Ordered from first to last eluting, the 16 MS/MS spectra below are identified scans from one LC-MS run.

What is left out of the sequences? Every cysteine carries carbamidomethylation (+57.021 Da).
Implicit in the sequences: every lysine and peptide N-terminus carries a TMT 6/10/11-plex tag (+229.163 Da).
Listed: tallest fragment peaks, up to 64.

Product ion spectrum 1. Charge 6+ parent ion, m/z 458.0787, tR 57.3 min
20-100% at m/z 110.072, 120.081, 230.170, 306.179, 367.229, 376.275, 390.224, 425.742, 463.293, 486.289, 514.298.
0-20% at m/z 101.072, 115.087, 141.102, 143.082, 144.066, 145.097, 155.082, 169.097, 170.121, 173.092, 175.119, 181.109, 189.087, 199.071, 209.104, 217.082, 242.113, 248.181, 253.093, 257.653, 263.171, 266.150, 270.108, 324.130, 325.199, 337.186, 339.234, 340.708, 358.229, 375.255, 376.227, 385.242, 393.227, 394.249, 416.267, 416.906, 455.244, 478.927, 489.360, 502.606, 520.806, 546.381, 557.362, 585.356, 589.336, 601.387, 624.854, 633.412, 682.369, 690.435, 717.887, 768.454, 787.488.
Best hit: HFPPAAATDTAADAHDPARPGAK
Match confidence: high
Calculated monoisotopic mass: 2742.4244 Da
Error: +1.5 ppm
Source protein: Alpha-2-macroglobulin (A2M, Q7SIH1)
Residues whose order the peaks leave open: P4-A5, A7-T10, P17-R19, P20-A22
Ion assignments:
376.275: y1
601.387: y4
463.293: y7 2+
520.806: y8 2+
589.336: y9 2+
393.227: y9 3+
624.854: y10 2+
416.906: y10 3+
682.369: y11 2+
455.244: y11 3+
717.887: y12 2+
478.927: y12 3+
502.606: y13 3+
367.229: b1
514.298: b2
257.653: b2 2+
306.179: b3 2+
390.224: b5 2+
425.742: b6 2+
339.234: a1
115.087: int(AA-CO)
141.102: int(PA-CO)
143.082: int(AA)
145.097: int(AT-CO)
155.082: int(PG)
169.097: int(PA)
173.092: int(AT)
181.109: int(AH-CO)
189.087: int(TD-CO)
199.071: int(TD-H2O)
209.104: int(AH)
217.082: int(TD)
253.093: int(HD)
266.150: int(PPA)
324.130: int(DAH)
325.199: int(PAR)
337.186: int(PPAA)
110.072: immonium H
120.081: immonium F
230.170: cleaved tag

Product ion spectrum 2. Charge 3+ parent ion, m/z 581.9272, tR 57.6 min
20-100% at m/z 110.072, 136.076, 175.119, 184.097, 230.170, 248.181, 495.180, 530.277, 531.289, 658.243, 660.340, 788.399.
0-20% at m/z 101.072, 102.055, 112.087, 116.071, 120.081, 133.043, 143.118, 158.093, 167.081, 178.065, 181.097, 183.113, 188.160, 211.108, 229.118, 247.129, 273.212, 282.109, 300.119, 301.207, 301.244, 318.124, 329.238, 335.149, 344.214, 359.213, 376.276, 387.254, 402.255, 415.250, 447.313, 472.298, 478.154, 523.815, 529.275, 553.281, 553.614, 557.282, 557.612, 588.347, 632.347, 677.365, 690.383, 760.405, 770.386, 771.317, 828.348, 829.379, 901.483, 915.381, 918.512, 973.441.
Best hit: NADPSDSGLYCCR
Match confidence: high
Calculated monoisotopic mass: 1742.7555 Da
Error: +2.4 ppm
Source protein: Hepatitis A virus cellular receptor 1 (MGC137099, Q2KII3)
Residues whose order the peaks leave open: P4-D6
Ion assignments:
175.119: y1
335.149: y2
495.180: y3
658.243: y4
828.348: y6
915.381: y7
344.214: b1
415.250: b2
530.277: b3
973.441: b8
158.093: y1-NH3
318.124: y2-NH3
478.154: y3-NH3
387.254: a2
282.109: int(DPS-H2O)
300.119: int(DPS)
112.087: immonium R-NH3
133.043: immonium C(cam)
136.076: immonium Y
230.170: cleaved tag

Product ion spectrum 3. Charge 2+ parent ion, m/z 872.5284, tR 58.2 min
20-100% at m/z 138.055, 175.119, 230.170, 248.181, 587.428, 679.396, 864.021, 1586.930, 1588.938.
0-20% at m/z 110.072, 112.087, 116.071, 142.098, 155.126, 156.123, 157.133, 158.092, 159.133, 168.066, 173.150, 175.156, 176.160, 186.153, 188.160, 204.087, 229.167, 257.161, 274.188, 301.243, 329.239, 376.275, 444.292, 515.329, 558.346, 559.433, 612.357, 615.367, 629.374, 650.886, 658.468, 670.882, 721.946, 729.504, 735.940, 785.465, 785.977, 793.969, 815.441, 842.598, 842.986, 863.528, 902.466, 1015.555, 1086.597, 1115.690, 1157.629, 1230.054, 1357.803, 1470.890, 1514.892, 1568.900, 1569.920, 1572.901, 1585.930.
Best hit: KAAISGENAGLVR
Match confidence: high
Calculated monoisotopic mass: 1743.0409 Da
Error: +0.8 ppm
Source protein: Inter-alpha-trypsin inhibitor heavy chain H1 (ITIH1, Q0VCM5)
Residues whose order the peaks leave open: G6-E7
Ion assignments:
175.119: y1
274.188: y2
444.292: y4
515.329: y5
629.374: y6
815.441: y8
902.466: y9
1015.555: y10
1086.597: y11
1157.629: y12
587.428: b1
658.468: b2
729.504: b3
842.598: b4
1115.690: b7
558.346: b7 2+
615.367: b8 2+
650.886: b9 2+
1357.803: b10
679.396: b10 2+
1470.890: b11
735.940: b11 2+
1569.920: b12
785.465: b12 2+
158.092: y1-NH3
257.161: y2-NH3
612.357: y6-NH3
670.882: b10-NH3 2+
559.433: a1
863.528: p-H2O 2+
864.021: p-NH3 2+
112.087: immonium R-NH3
230.170: cleaved tag

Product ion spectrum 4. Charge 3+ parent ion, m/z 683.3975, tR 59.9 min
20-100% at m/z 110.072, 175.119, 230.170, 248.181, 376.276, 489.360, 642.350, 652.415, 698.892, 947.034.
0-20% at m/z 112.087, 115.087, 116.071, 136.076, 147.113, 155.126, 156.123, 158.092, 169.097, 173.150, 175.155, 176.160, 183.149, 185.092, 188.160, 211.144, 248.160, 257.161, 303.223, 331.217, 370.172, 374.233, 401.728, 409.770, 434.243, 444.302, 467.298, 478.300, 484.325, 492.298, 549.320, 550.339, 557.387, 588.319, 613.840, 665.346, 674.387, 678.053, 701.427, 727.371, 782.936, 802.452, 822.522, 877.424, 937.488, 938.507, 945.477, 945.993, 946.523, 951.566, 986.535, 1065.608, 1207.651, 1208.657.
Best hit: CKVHNEGLPAPIVR
Match confidence: high
Calculated monoisotopic mass: 2047.1766 Da
Error: -2.9 ppm
Source protein: Ig-like domain-containing protein (A0A3Q1M3L6)
Residues whose order the peaks leave open: C1-K2, V3-H4, P9-A10, P11-V13
Ion assignments:
175.119: y1
484.325: y4
652.415: y6
822.522: y8
951.566: y9
1065.608: y10
374.233: b2 2+
492.298: b4 2+
549.320: b5 2+
613.840: b6 2+
642.350: b7 2+
698.892: b8 2+
782.936: b10 2+
158.092: y1-NH3
257.161: y2-NH3
467.298: y4-NH3
1208.657: b6-H2O
478.300: int(PAPIV)
110.072: immonium H
112.087: immonium R-NH3
230.170: cleaved tag

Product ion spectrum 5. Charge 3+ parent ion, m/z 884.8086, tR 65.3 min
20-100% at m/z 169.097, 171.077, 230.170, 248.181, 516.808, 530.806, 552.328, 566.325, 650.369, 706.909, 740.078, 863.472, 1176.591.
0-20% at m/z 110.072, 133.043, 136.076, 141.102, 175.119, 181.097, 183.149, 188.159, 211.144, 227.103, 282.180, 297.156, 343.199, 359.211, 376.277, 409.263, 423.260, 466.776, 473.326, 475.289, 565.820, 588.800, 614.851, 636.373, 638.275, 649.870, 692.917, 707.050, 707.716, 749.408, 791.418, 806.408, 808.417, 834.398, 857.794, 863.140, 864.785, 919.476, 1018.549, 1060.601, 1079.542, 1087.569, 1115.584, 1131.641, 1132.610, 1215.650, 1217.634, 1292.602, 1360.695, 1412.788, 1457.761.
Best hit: EKESQAPALPAQEEM[Oxidation]PVPLGG
Match confidence: fairly high
Calculated monoisotopic mass: 2651.3882 Da
Error: +5.9 ppm
Source protein: Apolipoprotein A-IV (APOA4, Q32PJ2)
Residues whose order the peaks leave open: K2-E3, P10-V17, P18-G21
Ion assignments:
343.199: y4
359.211: b1
423.260: b3 2+
466.776: b4 2+
1060.601: b5
530.806: b5 2+
1131.641: b6
566.325: b6 2+
614.851: b7 2+
650.369: b8 2+
706.909: b9 2+
1079.542: y11-CH4SO
1176.591: y12-CH4SO
1457.761: y15-CH4SO
863.472: p-CH4SO 3+
282.180: int(PAL)
297.156: int(QAP)
230.170: cleaved tag

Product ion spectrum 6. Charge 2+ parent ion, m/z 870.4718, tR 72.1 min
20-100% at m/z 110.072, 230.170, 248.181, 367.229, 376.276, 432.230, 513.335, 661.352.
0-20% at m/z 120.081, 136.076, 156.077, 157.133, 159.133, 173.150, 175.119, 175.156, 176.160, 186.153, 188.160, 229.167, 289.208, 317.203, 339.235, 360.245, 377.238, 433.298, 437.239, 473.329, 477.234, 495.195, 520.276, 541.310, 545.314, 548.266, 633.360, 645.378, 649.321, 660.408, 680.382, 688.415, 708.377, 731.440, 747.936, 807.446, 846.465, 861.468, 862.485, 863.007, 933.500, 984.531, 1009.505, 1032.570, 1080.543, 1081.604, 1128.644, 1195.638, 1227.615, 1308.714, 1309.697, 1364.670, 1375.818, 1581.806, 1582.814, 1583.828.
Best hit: SDLYVSDAFHK
Match confidence: high
Calculated monoisotopic mass: 1738.9296 Da
Error: -0.3 ppm
Source protein: Antithrombin-III (SERPINC1, P41361)
Residues whose order the peaks leave open: none
Ion assignments:
376.276: y1
513.335: y2
660.408: y3
731.440: y4
846.465: y5
933.500: y6
1032.570: y7
1195.638: y8
1308.714: y9
317.203: b1
432.230: b2
545.314: b3
708.377: b4
807.446: b5
1009.505: b7
1080.543: b8
1227.615: b9
1364.670: b10
289.208: a1
680.382: a4
861.468: p-H2O 2+
110.072: immonium H
120.081: immonium F
136.076: immonium Y
230.170: cleaved tag

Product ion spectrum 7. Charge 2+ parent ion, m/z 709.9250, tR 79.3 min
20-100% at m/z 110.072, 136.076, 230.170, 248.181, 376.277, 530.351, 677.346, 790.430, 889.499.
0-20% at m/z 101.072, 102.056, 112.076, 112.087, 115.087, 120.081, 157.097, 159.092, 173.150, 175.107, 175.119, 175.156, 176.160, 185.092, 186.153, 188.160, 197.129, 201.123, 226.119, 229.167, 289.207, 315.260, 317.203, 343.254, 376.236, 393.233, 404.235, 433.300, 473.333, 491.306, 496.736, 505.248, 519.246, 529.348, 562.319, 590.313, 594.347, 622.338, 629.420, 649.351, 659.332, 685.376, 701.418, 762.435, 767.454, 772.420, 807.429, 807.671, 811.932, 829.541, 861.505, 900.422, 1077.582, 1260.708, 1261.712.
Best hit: SSWSLVPGK
Match confidence: high
Calculated monoisotopic mass: 1417.8335 Da
Error: +1.4 ppm
Source protein: Apolipoprotein C-IV (APOC4, Q3SYR5)
Residues whose order the peaks leave open: none
Ion assignments:
376.277: y1
433.300: y2
530.351: y3
629.420: y4
829.541: y6
317.203: b1
404.235: b2
590.313: b3
677.346: b4
790.430: b5
889.499: b6
659.332: b4-H2O
772.420: b5-H2O
289.207: a1
376.236: a2
562.319: a3
649.351: a4
762.435: a5
861.505: a6
701.418: p-NH3 2+
159.092: immonium W
230.170: cleaved tag

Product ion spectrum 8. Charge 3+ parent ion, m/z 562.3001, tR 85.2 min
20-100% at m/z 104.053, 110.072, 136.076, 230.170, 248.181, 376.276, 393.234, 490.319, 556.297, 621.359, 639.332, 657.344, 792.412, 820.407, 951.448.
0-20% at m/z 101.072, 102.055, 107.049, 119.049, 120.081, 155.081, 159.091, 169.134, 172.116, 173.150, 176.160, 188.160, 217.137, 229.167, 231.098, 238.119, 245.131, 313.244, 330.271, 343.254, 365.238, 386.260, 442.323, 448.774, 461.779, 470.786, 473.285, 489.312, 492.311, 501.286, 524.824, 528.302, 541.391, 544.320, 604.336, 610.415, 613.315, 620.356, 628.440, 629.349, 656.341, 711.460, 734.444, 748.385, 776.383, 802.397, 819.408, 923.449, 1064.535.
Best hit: YYTYMIMNK
Match confidence: high
Calculated monoisotopic mass: 1683.8770 Da
Error: +0.9 ppm
Source protein: Complement C3 (C3, Q2UVX4)
Residues whose order the peaks leave open: none
Ion assignments:
376.276: y1
490.319: y2
621.359: y3
734.444: y4
393.234: b1
556.297: b2
657.344: b3
820.407: b4
951.448: b5
1064.535: b6
604.336: y3-NH3
639.332: b3-H2O
802.397: b4-H2O
365.238: a1
528.302: a2
629.349: a3
792.412: a4
923.449: a5
217.137: int(MI-CO)
245.131: int(MI)
104.053: immonium M
136.076: immonium Y
230.170: cleaved tag

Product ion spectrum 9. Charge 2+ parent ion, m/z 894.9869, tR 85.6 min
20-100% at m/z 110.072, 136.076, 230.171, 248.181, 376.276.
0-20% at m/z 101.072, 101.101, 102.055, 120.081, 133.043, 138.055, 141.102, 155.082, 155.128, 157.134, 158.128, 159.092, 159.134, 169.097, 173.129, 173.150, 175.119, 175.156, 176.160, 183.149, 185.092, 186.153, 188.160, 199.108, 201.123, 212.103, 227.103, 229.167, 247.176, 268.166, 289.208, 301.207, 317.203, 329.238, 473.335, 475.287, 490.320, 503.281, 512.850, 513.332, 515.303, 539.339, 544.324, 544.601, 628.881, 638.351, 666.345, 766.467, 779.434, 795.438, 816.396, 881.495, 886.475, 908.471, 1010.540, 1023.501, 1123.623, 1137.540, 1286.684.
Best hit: SWYIEDNIYK
Match confidence: high
Calculated monoisotopic mass: 1787.9500 Da
Error: +5.2 ppm
Source protein: Coagulation factor V (F5, Q28107)
Residues whose order the peaks leave open: none
Ion assignments:
376.276: y1
539.339: y2
766.467: y4
881.495: y5
1010.540: y6
1123.623: y7
1286.684: y8
317.203: b1
503.281: b2
666.345: b3
779.434: b4
908.471: b5
1023.501: b6
1137.540: b7
289.208: a1
475.287: a2
638.351: a3
886.475: p-NH3 2+
102.055: immonium E
136.076: immonium Y
159.092: immonium W
230.171: cleaved tag

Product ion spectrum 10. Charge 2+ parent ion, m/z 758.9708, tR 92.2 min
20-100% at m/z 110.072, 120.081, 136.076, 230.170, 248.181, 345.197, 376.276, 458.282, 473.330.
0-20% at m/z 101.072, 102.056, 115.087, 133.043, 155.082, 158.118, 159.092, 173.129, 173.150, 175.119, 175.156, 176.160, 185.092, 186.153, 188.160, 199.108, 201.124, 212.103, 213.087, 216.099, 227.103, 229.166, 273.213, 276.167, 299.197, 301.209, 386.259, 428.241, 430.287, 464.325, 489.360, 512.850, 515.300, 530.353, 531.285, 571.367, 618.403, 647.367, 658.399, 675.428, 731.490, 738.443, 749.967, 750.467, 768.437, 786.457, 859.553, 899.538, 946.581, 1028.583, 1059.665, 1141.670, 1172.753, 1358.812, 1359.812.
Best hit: DILSQLEIK
Match confidence: high
Calculated monoisotopic mass: 1515.9278 Da
Error: -0.5 ppm
Source protein: Serpin A3-8 (SERPINA3-8, A6QPQ2)
Residues whose order the peaks leave open: none
Ion assignments:
376.276: y1
489.360: y2
618.403: y3
731.490: y4
859.553: y5
946.581: y6
1059.665: y7
1172.753: y8
345.197: b1
458.282: b2
571.367: b3
658.399: b4
786.457: b5
899.538: b6
1028.583: b7
1141.670: b8
430.287: a2
749.967: p-H2O 2+
750.467: p-NH3 2+
101.072: immonium Q
102.056: immonium E
230.170: cleaved tag

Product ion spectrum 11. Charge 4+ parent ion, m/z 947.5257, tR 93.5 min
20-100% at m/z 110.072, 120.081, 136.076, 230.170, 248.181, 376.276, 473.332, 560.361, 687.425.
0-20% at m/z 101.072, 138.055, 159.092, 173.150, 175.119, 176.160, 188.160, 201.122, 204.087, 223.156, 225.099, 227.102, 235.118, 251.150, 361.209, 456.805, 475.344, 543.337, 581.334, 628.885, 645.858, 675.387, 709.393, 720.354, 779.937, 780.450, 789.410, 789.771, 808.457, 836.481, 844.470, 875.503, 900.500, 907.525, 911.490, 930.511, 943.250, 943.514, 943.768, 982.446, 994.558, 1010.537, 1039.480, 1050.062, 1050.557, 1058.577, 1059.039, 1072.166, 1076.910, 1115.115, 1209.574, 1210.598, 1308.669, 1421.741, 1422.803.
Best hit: GFFQVVSGGTVLHLQQGDQVWIEKDPSK
Match confidence: high
Calculated monoisotopic mass: 3786.0713 Da
Error: +0.6 ppm
Source protein: Complement C1q subcomponent subunit A (C1QA, Q5E9E3)
Residues whose order the peaks leave open: G1-F3, G8-H13, G17-D18, V20-K24, P26-S27
Ion assignments:
376.276: y1
560.361: y3
675.387: y4
780.450: y9 2+
930.511: y12 2+
1058.577: y14 2+
1115.115: y15 2+
581.334: b3
709.393: b4
808.457: b5
907.525: b6
994.558: b7
779.937: b13 2+
836.481: b14 2+
900.500: b15 2+
1050.557: b18 2+
223.156: y2-H2O 2+
543.337: y3-NH3
628.885: y7-H2O 2+
1050.062: y14-NH3 2+
201.122: int(TV)
251.150: int(LH)
101.072: immonium Q
110.072: immonium H
120.081: immonium F
159.092: immonium W
230.170: cleaved tag

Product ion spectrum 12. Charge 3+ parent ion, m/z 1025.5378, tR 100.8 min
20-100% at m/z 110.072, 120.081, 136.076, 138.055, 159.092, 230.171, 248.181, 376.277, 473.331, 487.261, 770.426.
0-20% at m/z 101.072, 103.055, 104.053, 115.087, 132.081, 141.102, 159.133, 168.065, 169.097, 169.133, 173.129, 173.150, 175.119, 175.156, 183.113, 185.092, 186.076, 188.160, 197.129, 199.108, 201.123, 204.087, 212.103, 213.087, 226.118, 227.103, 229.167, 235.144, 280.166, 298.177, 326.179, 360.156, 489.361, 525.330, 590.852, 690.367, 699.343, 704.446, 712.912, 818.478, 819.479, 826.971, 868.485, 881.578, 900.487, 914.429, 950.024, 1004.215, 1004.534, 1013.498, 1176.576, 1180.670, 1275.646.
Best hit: FFKPAMPFDLM[Oxidation]VYVTNPDGSPAR
Match confidence: high
Calculated monoisotopic mass: 3073.5811 Da
Error: +3.4 ppm
Source protein: Complement C3 (C3, Q2UVX4)
Residues whose order the peaks leave open: F1-K3, P4-A5, P7-F8, T15-N16, P17-D18, G19-A22
Ion assignments:
175.119: y1
487.261: y5
699.343: y7
914.429: y9
1013.498: y10
1176.576: y11
1275.646: y12
881.578: b3
525.330: b5 2+
590.852: b6 2+
712.912: b8 2+
770.426: b9 2+
826.971: b10 2+
900.487: b11 2+
950.024: b12 2+
326.179: y3-NH3
360.156: int(PFD)
104.053: immonium M
120.081: immonium F
136.076: immonium Y
230.171: cleaved tag

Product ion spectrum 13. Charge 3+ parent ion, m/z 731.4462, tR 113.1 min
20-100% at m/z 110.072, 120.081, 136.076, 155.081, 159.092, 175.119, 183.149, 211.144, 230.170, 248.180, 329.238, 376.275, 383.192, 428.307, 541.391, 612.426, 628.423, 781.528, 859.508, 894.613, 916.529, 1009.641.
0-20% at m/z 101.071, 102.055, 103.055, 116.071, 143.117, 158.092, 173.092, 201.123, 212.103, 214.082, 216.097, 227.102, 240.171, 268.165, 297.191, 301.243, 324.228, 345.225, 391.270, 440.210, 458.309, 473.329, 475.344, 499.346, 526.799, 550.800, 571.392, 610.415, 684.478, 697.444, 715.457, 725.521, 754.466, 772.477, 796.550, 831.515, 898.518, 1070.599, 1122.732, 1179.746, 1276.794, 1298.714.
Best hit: VVLSSGSGPGLDLPLILGLR
Match confidence: high
Calculated monoisotopic mass: 2191.3143 Da
Error: +1.1 ppm
Source protein: Sex hormone-binding globulin (SHBG, F6PWN7)
Residues whose order the peaks leave open: G18-L19
Ion assignments:
175.119: y1
345.225: y3
458.309: y4
571.392: y5
684.478: y6
781.528: y7
391.270: y7 2+
894.613: y8
1009.641: y9
1122.732: y10
1179.746: y11
1276.794: y12
329.238: b1
428.307: b2
541.391: b3
628.423: b4
715.457: b5
772.477: b6
859.508: b7
916.529: b8
1070.599: b10
1298.714: b12
158.092: y1-NH3
610.415: b4-H2O
697.444: b5-H2O
754.466: b6-H2O
898.518: b8-H2O
301.243: a1
831.515: a7
155.081: int(GP)
183.149: int(LP-CO)
201.123: int(LS)
211.144: int(LP)
212.103: int(GPG)
268.165: int(PGL)
324.228: int(LPL)
383.192: int(PGLD)
230.170: cleaved tag

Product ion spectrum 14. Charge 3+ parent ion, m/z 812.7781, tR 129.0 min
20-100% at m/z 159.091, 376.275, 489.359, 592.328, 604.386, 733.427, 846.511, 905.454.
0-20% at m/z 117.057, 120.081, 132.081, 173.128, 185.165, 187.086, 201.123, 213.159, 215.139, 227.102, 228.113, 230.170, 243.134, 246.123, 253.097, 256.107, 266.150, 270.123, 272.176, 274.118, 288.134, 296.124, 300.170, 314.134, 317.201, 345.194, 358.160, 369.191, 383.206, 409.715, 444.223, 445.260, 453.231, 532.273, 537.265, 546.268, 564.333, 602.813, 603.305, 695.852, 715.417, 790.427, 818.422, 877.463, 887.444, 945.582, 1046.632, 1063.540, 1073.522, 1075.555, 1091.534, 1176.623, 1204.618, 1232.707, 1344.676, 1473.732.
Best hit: SQFPESWLWTVIEDLK
Match confidence: high
Calculated monoisotopic mass: 2435.3142 Da
Error: -0.7 ppm
Residues whose order the peaks leave open: P4-E5
Ion assignments:
376.275: y1
489.359: y2
604.386: y3
733.427: y4
846.511: y5
945.582: y6
1046.632: y7
1232.707: y8
317.201: b1
445.260: b2
592.328: b3
818.422: b5
905.454: b6
1091.534: b7
1204.618: b8
715.417: y4-H2O
887.444: b6-H2O
1073.522: b7-H2O
1473.732: b10-H2O
564.333: a3
790.427: a5
877.463: a6
1063.540: a7
1176.623: a8
173.128: int(TV-CO)
185.165: int(VI-CO)
201.123: int(TV)
213.159: int(VI)
215.139: int(IE-CO)
227.102: int(PE)
243.134: int(IE)
246.123: int(SW-CO)
256.107: int(SW-H2O)
270.123: int(WT-H2O)
272.176: int(WL-CO)
274.118: int(SW)
288.134: int(WT)
296.124: int(PES-H2O)
300.170: int(WL)
314.134: int(PES)
358.160: int(IED)
120.081: immonium F
159.091: immonium W
230.170: cleaved tag

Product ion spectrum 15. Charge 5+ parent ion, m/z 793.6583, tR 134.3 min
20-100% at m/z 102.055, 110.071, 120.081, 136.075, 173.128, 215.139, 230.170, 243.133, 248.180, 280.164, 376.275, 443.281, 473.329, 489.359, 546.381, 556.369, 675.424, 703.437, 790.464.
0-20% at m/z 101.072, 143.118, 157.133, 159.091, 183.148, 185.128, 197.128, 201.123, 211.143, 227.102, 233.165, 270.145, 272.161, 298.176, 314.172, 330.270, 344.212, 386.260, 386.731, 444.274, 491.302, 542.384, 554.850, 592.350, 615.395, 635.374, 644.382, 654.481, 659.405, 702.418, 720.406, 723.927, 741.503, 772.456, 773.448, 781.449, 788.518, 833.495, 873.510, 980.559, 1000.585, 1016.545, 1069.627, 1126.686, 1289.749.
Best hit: NVIFSPLSISIALAFLSLGAHDHTVTEILEGLK
Match confidence: fairly high
Calculated monoisotopic mass: 3963.2491 Da
Error: +1.5 ppm
Residues whose order the peaks leave open: P6-L29
Ion assignments:
376.275: y1
489.359: y2
546.381: y3
675.424: y4
344.212: b1
443.281: b2
556.369: b3
703.437: b4
790.464: b5
1016.545: y17-NH3 2+
772.456: b5-H2O
773.448: b5-NH3
1069.627: b8-H2O
157.133: int(IA-CO)
173.128: int(LS-CO)
183.148: int(PL-CO)
185.128: int(IA)
201.123: int(LS)
211.143: int(PL)
215.139: int(EI-CO)
243.133: int(EI)
272.161: int(SIA)
280.164: int(SPL-H2O)
298.176: int(SPL)
102.055: immonium E
110.071: immonium H
120.081: immonium F
230.170: cleaved tag

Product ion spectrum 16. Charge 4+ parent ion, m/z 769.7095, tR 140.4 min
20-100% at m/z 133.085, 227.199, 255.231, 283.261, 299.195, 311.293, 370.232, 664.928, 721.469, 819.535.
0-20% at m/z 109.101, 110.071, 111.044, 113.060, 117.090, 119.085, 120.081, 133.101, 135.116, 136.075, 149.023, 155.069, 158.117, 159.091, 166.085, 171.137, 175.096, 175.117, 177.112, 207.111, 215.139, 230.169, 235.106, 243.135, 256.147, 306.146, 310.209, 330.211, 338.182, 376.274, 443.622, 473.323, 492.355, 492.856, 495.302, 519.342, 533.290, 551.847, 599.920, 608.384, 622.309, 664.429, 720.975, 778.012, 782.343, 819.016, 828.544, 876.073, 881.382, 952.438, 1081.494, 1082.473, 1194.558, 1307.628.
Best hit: SVSEKILLLLTLLLEAVCHFYR
Match confidence: high
Calculated monoisotopic mass: 3074.7972 Da
Error: +3.8 ppm
Source protein: CD59 glycoprotein (CD59, Q32PA1)
Residues whose order the peaks leave open: S1-K5, A16-V17, H19-F20
Ion assignments:
175.117: y1
338.182: y2
622.309: y4
782.343: y5
952.438: y7
1081.494: y8
1194.558: y9
1307.628: y10
495.302: b5 2+
551.847: b6 2+
608.384: b7 2+
664.928: b8 2+
721.469: b9 2+
778.012: b10 2+
828.544: b11 2+
819.535: b11-H2O 2+
876.073: b12-H2O 2+
110.071: immonium H
120.081: immonium F
136.075: immonium Y
230.169: cleaved tag

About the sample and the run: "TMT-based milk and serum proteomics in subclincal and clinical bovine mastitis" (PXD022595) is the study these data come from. Sample from Bos taurus. BCA protein assay; 35 µg protein reduced (DTT), alkylated (IAA), acetone-precipitated, trypsin-digested; TMT sixplex labelling with pooled internal standard; DDA LC-MS/MS on Q Exactive. Sample details: material: serum. enzyme=trypsin. Instrument for these spectra: Q Exactive.